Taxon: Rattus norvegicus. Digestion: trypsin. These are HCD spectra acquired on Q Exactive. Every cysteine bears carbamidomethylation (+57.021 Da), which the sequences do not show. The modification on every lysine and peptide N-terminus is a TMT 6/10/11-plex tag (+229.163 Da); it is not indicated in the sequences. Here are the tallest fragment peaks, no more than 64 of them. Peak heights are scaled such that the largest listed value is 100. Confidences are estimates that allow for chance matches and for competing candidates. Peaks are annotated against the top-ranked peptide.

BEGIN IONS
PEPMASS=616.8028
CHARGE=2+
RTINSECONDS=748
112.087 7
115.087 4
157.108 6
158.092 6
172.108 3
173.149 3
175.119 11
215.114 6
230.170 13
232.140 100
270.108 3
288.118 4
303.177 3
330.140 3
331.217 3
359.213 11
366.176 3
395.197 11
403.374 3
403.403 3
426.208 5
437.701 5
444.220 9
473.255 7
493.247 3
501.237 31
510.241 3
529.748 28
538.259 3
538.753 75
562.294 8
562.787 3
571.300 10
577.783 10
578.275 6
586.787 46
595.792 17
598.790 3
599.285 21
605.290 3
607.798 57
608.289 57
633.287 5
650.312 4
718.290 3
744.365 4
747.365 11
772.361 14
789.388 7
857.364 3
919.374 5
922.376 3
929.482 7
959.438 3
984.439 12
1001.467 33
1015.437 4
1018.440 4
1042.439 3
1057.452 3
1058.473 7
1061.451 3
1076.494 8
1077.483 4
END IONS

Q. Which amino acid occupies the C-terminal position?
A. Arginine, written R.

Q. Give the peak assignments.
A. 175.12 is y1; 232.14 is y2; 444.22 is y4; 437.70 is y7(2+); 359.21 is b1; 473.26 is b2; 633.29 is b3; 789.39 is b4; 395.20 is b4(2+); 1001.47 is b6; 501.24 is b6(2+); 529.75 is b7(2+); 157.11 is y1-H2O; 158.09 is y1-NH3; 215.11 is y2-NH3; 330.14 is y3-NH3; 426.21 is y4-H2O; 857.36 is y7-NH3; 772.36 is b4-NH3; 984.44 is b6-NH3; 331.22 is a1; 605.29 is a3; 607.80 is precursor-H2O(2+); 608.29 is precursor-NH3(2+); 270.11 is internal PDG; 112.09 is imm R-NH3; 230.17 is tag ion

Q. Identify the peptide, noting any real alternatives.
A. ENCRPDGR
Match probability: 98%

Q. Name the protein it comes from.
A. Exosome complex component RRP43 (Exosc8, A6JVC8), residues 20 to 27.